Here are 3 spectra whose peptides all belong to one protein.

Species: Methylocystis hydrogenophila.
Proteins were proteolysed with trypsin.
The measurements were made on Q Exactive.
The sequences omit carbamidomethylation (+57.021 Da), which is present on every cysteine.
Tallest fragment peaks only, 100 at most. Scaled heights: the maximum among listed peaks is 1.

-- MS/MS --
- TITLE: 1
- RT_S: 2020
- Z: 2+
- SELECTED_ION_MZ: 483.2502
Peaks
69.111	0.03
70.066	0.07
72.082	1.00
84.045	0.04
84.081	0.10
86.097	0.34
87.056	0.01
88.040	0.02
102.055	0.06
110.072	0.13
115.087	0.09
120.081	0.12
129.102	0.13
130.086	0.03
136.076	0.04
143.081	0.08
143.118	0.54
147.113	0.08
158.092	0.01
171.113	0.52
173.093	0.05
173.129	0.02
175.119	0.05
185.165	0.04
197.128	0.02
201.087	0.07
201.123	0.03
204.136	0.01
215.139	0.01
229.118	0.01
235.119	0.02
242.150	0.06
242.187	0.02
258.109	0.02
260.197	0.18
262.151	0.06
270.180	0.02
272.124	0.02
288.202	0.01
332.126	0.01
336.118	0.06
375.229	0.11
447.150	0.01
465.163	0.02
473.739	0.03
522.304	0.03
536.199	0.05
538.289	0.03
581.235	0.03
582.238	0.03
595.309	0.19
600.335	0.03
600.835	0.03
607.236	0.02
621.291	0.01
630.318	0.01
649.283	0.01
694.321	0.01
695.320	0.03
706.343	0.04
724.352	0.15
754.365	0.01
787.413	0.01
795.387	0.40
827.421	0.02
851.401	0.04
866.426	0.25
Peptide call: VAAEGYDLK
Est. probability: 0.99
Fragment ions:
| m/z | ion |
|---|---|
| 72.08 | V immonium |
| 84.05 | E-H2O immonium |
| 84.08 | K-NH3 immonium |
| 86.10 | L/I immonium |
| 88.04 | D immonium |
| 102.06 | E immonium |
| 115.09 | AA-CO internal |
| 129.10 | y1-H2O |
| 130.09 | y1-NH3 |
| 136.08 | Y immonium |
| 143.08 | AA internal |
| 143.12 | a2 |
| 147.11 | y1 |
| 171.11 | b2 |
| 173.09 | AE-CO internal |
| 201.09 | AE internal |
| 201.12 | DL-CO internal |
| 229.12 | DL internal |
| 242.15 | b3 |
| 242.19 | y2-H2O |
| 258.11 | AEG internal |
| 260.20 | y2 |
| 272.12 | AAE internal |
| 336.12 | GYD internal |
| 465.16 | EGYD internal |
| 538.29 | y4 |
| 595.31 | y5 |
| 706.34 | y6-H2O |
| 724.35 | y6 |
| 795.39 | y7 |
| 866.43 | y8 |

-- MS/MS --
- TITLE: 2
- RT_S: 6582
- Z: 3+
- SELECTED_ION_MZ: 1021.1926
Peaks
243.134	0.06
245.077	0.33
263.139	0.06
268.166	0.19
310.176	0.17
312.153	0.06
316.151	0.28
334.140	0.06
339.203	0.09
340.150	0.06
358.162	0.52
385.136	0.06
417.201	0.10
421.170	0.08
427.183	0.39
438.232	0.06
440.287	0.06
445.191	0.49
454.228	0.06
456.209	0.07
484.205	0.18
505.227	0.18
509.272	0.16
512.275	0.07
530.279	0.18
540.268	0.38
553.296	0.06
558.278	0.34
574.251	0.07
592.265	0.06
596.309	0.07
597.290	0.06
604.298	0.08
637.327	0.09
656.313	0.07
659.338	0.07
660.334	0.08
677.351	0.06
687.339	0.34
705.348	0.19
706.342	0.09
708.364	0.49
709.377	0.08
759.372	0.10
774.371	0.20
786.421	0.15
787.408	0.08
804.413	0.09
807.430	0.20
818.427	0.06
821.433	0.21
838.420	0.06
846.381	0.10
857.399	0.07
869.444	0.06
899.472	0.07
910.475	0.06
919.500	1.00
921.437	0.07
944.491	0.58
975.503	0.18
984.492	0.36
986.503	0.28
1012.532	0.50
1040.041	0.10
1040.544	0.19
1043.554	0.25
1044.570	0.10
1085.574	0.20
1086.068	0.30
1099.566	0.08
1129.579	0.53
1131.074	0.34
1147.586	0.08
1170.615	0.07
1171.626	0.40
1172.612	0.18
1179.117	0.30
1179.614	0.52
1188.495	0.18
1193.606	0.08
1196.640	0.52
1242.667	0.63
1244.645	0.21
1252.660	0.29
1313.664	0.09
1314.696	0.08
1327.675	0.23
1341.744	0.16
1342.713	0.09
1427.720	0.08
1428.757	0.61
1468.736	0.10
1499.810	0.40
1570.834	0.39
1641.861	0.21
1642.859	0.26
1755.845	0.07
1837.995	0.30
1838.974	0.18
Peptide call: SIDELFVSFGEPVAAASVAQVHVAQAQYK
Est. probability: 0.99
Fragment ions:
| m/z | ion |
|---|---|
| 243.13 | EL internal |
| 245.08 | DE internal |
| 268.17 | PVA internal |
| 310.18 | y2 |
| 316.15 | b3 |
| 334.14 | FGE internal |
| 339.20 | PVAA internal |
| 340.15 | IDE-H2O internal |
| 358.16 | IDE internal |
| 417.20 | a4 |
| 421.17 | SFGE internal |
| 427.18 | b4-H2O |
| 438.23 | y3 |
| 445.19 | b4 |
| 505.23 | DELF internal |
| 509.27 | y4 |
| 530.28 | a5 |
| 540.27 | b5-H2O |
| 558.28 | b5 |
| 637.33 | y5 |
| 677.35 | a6 |
| 687.34 | b6-H2O |
| 705.35 | b6 |
| 708.36 | y6 |
| 804.41 | b7 |
| 807.43 | y7 |
| 821.43 | y16++ |
| 919.50 | y18++ |
| 944.49 | y8 |
| 975.50 | y19-NH3++ |
| 1012.53 | y20++ |
| 1043.55 | y9 |
| 1086.07 | y21++ |
| 1129.58 | y22++ |
| 1170.62 | y23-NH3++ |
| 1171.63 | y10 |
| 1179.12 | y23++ |
| 1179.61 | y23++ isotope |
| 1242.67 | y11 |
| 1252.66 | y24++ |
| 1341.74 | y12 |
| 1428.76 | y13 |
| 1499.81 | y14 |
| 1570.83 | y15 |
| 1641.86 | y16 |
| 1642.86 | y16 isotope |
| 1838.00 | y18 |

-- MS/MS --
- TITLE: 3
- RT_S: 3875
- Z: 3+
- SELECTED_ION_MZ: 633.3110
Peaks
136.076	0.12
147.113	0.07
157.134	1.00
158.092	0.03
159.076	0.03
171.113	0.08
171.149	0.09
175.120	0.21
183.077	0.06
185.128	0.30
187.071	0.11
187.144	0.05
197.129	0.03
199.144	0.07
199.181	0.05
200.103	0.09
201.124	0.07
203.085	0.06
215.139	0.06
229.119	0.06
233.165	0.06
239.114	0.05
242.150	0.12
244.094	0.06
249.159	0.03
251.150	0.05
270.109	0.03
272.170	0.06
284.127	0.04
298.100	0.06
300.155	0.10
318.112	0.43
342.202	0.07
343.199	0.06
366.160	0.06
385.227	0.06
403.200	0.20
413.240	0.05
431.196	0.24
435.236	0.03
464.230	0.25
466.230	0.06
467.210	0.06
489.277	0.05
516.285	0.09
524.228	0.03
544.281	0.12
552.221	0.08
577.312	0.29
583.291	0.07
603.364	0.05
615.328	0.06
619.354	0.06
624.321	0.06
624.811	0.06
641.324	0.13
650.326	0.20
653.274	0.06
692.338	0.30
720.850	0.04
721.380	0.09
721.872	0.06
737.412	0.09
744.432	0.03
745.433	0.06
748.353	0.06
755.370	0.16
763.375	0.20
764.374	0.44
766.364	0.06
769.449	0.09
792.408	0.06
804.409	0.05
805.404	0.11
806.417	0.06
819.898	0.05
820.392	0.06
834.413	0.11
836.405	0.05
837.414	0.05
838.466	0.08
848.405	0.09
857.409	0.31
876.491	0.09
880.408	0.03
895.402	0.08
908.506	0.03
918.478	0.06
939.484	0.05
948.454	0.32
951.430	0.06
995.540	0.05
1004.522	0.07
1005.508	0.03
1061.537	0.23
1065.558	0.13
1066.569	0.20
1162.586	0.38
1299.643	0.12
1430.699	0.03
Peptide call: AIGEPMHTINAADISMAR
Est. probability: 0.99
Fragment ions:
| m/z | ion |
|---|---|
| 157.13 | a2 |
| 158.09 | y1-NH3 |
| 159.08 | GE-CO internal |
| 171.11 | IG internal |
| 175.12 | y1 |
| 185.13 | b2 |
| 187.07 | GE internal |
| 187.14 | TI-CO internal |
| 197.13 | TI-H2O internal |
| 201.12 | IS internal |
| 203.09 | MA internal |
| 215.14 | TI internal |
| 229.12 | DI internal |
| 239.11 | HT internal |
| 242.15 | b3 |
| 300.16 | IGE internal |
| 366.16 | PMH internal |
| 403.20 | ISMA internal |
| 464.23 | y4 |
| 467.21 | PMHT internal |
| 577.31 | y5 |
| 641.32 | y12-H2O++ |
| 650.33 | y12++ |
| 692.34 | y6 |
| 755.37 | y14-H2O++ |
| 763.38 | y7 |
| 764.37 | y14++ |
| 834.41 | y8 |
| 848.41 | y16-H2O++ |
| 857.41 | y16++ |
| 948.45 | y9 |
| 1061.54 | y10 |
| 1162.59 | y11 |
| 1299.64 | y12 |

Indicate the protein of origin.
2-polyprenylphenol 6-hydroxylase (ubiB, A0A3G8M8Z3, Methylocystis rosea).

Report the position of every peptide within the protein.
SIDELFVSFGEPVAAASVAQVHVAQAQYK (117-145), VAAEGYDLK (258-266), AIGEPMHTINAADISMAR (362-379).

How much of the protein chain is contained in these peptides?
The protein has 521 residues and they cover 56 of them (11%).